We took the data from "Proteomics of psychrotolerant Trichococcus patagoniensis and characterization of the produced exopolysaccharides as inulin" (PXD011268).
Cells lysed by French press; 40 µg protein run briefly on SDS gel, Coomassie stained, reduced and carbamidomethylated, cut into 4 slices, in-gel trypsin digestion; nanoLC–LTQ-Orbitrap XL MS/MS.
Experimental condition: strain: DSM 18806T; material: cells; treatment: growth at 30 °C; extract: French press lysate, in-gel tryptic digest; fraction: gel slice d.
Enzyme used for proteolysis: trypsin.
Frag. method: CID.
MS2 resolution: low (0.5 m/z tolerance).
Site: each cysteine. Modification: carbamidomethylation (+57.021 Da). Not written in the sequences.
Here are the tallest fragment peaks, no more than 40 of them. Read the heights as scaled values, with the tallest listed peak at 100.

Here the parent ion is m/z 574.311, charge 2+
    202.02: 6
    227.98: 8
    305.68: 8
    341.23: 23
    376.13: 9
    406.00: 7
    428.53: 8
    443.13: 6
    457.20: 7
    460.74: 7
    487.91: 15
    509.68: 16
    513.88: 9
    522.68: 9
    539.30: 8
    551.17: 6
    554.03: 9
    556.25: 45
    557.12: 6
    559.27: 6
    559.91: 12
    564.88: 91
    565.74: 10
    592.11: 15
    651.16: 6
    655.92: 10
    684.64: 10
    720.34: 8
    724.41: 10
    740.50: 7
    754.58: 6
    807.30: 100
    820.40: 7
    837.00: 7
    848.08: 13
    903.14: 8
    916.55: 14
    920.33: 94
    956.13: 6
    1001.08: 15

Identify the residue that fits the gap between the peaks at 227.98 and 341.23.
The gap equals 113.25 and corresponds to leucine or isoleucine (L/I), which has a residue mass of 113.08.

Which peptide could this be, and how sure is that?
NLLSQQGIM[Oxidation]K [high, 99%]

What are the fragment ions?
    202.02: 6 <unknown>
    227.98: 8 <b2>
    305.68: 8 <unknown>
    341.23: 23 <b3>
    376.13: 9 <unknown>
    406.00: 7 <unknown>
    428.53: 8 <unknown>
    443.13: 6 <unknown>
    457.20: 7 <unknown>
    460.74: 7 <y8^2+>
    487.91: 15 <unknown>
    509.68: 16 <unknown>
    513.88: 9 <unknown>
    522.68: 9 <unknown>
    539.30: 8 <b5-17>
    551.17: 6 <unknown>
    554.03: 9 <unknown>
    556.25: 45 <b5>
    557.12: 6 <b5 M+1>
    559.27: 6 <unknown>
    559.91: 12 <unknown>
    564.88: 91 <parent-18^2+>
    565.74: 10 <unknown>
    592.11: 15 <y5>
    651.16: 6 <unknown>
    655.92: 10 <unknown>
    684.64: 10 <unknown>
    720.34: 8 <y6>
    724.41: 10 <b7-17>
    740.50: 7 <unknown>
    754.58: 6 <unknown>
    807.30: 100 <y7>
    820.40: 7 <unknown>
    837.00: 7 <unknown>
    848.08: 13 <unknown>
    903.14: 8 <unknown>
    916.55: 14 <unknown>
    920.33: 94 <y8>
    956.13: 6 <unknown>
    1001.08: 15 <unknown>

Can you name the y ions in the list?
y5, y6, y7 and y8.

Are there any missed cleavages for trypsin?
No missed sites.

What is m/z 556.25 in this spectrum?
m/z 556.25: b5, the first 5 residues (NLLSQ), charge 1+.

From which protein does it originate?
Small ribosomal subunit protein bS16 (rpsP, A0A2T5IAE5), residues 72 to 81.